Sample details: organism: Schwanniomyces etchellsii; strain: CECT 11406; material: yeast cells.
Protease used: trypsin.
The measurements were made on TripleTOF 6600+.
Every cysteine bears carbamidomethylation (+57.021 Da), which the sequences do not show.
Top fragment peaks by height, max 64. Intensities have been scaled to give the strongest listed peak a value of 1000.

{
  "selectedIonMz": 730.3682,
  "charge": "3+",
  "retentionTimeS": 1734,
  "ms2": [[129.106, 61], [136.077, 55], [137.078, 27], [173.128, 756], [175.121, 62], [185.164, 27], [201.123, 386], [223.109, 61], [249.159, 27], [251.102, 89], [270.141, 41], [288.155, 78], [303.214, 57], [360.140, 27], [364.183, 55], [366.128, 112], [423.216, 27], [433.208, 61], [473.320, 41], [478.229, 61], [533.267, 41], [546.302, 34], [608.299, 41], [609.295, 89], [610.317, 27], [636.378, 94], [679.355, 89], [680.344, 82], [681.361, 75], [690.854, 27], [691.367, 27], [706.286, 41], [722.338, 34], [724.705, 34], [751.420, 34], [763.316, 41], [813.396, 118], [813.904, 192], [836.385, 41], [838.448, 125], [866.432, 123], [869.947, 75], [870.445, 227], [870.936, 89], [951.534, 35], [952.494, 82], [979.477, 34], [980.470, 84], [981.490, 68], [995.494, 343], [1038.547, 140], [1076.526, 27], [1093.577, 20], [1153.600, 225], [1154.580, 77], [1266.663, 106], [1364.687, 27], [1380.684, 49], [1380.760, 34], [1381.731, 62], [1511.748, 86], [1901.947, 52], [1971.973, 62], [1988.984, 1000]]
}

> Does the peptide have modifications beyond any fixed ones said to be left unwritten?
No, nothing to report.

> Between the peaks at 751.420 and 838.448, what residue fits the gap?
Observed difference: 87.028. Matching residue: serine (S). Residue mass: 87.032.

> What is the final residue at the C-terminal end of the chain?
Arginine [R].

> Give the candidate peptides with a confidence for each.
TVSYLNMNIDSLSDYAVKR
Certainty: almost certain

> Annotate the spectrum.
immonium Y 136.08; a2 173.13; y1 175.12; b2 201.12; SY-CO internal 223.11; SY internal 251.10; b3-H2O 270.14; b3 288.16; y2 303.21; SDY internal 366.13; b4-H2O 433.21; y4 473.32; SYLN internal 478.23; b5-H2O 546.30; y5 636.38; y12^2 690.85; precursor-NH3^3 724.71; y6 751.42; y14^2 813.40; y14^2 isotope 813.90; y7 838.45; y15^2 869.95; y8 951.53; y9 1038.55; y10 1153.60; y11 1266.66; y13 1511.75; y16 1901.95; y17-NH3 1971.97; y17 1988.98

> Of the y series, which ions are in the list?
y1, y2, y4, y5, y6, y7, y8, y9, y10, y11, y12, y13, y14, y15, y16 and y17.

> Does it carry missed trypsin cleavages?
The missed-cleavage count is 1, with no cut after K18.

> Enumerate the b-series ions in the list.
b2 and b3.

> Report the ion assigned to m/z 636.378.
m/z 636.378, ion y5, the last 5 residues (YAVKR), charge 1+.